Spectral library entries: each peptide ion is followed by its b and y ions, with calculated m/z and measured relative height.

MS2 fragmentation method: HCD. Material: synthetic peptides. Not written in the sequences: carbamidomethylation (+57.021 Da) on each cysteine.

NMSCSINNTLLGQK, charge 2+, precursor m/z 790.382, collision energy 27
147.113:160 <y1>
246.091:960 <b2>
275.171:40 <y2>
332.193:750 <y3>
333.123:280 <b3>
445.277:470 <y4>
493.153:90 <b4>
558.361:150 <y5>
580.185:70 <b5>
624.324:70 <y11^2>
659.409:150 <y6>
667.840:110 <y12^2>
693.269:80 <b6>
887.495:1000 <y8>
1000.579:330 <y9>
1022.403:60 <b9>
1087.611:820 <y10>
1247.641:570 <y11>
1334.673:890 <y12>

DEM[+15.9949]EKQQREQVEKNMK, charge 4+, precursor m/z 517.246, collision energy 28
147.113:150 <y1>
245.077:262 <b2>
260.649:50 <y4^2>
374.705:38 <y6^2>
392.112:62 <b3>
392.196:50 <y3>
473.245:62 <y11^3>
503.255:62 <y8^2>
515.944:262 <y12^3>
520.291:162 <y4>
521.155:62 <b4>
558.958:250 <y13^3>
581.306:100 <y9^2>
596.944:38 <b14^3>
607.970:1000 <y14^3>
640.624:125 <b15^3>
645.335:137 <y10^2>
649.334:162 <y5>
650.984:162 <y15^3>
659.788:200 <b10^2>
709.322:112 <b11^2>
773.844:50 <b12^2>

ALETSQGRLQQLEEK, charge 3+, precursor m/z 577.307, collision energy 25
185.128:160 <b2>
276.155:20 <y2>
314.171:20 <b3>
550.807:60 <y9^2>
614.836:40 <y10^2>
658.352:140 <y11^2>
708.876:410 <y12^2>
773.397:1000 <y13^2>
774.399:70 <y6>
829.939:30 <y14^2>

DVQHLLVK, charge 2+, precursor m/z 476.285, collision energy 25
147.113:795 <y1>
215.103:487 <b2>
246.181:359 <y2>
343.161:128 <b3>
353.698:26 <b6^2>
359.265:231 <y3>
369.237:500 <y6^2>
418.771:461 <y7^2>
472.349:295 <y4>
480.220:244 <b4>
593.304:397 <b5>
609.408:872 <y5>
706.388:718 <b6>
737.467:1000 <y6>
805.457:590 <b7>

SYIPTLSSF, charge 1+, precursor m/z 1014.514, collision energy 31
251.103:290 <b2>
253.118:130 <y2>
340.150:80 <y3>
364.187:170 <b3>
453.234:100 <y4>
562.287:70 <b5>
651.335:1000 <y6>
675.371:40 <b6>
764.419:80 <y7>

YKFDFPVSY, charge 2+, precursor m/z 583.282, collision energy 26
182.081:480 <y1>
269.113:1000 <y2>
292.166:80 <b2>
368.182:20 <y3>
399.695:200 <b6^2>
439.234:20 <b3>
449.229:40 <b7^2>
465.234:280 <y4>
492.745:90 <b8^2>
554.261:80 <b4>
612.303:60 <y5>
701.329:290 <b5>
798.382:60 <b6>
874.398:30 <y7>
897.451:700 <b7>
984.483:270 <b8>
1002.493:30 <y8>

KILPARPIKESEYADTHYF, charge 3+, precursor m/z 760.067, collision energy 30
166.086:97 <y1>
242.186:194 <b2>
329.150:226 <y2>
355.270:306 <b3>
466.208:242 <y3>
567.256:226 <y4>
573.872:65 <b10^2>
682.283:48 <y5>
753.320:113 <y6>
856.473:194 <b15^2>
906.996:274 <b16^2>
916.384:113 <y7>
962.465:1000 <y16^2>
975.526:145 <b17^2>
1019.007:613 <y17^2>
1075.549:226 <y18^2>

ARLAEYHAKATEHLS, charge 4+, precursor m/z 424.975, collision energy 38
106.050:90 <y1>
110.071:1000 <H immonium>
219.134:40 <y2>
228.146:180 <b2>
341.230:130 <b3>
356.193:50 <y3>
412.267:170 <b4>
421.219:130 <b7^2>
456.738:50 <b8^2>
485.235:10 <y4>
493.588:20 <b13^3>
497.259:10 <y9^2>
520.785:30 <b9^2>
541.309:390 <b5>
556.304:30 <b10^2>
586.283:10 <y5>
657.320:20 <y6>
704.373:210 <b6>
813.423:10 <y14^2>
841.432:30 <b7>
912.469:20 <b8>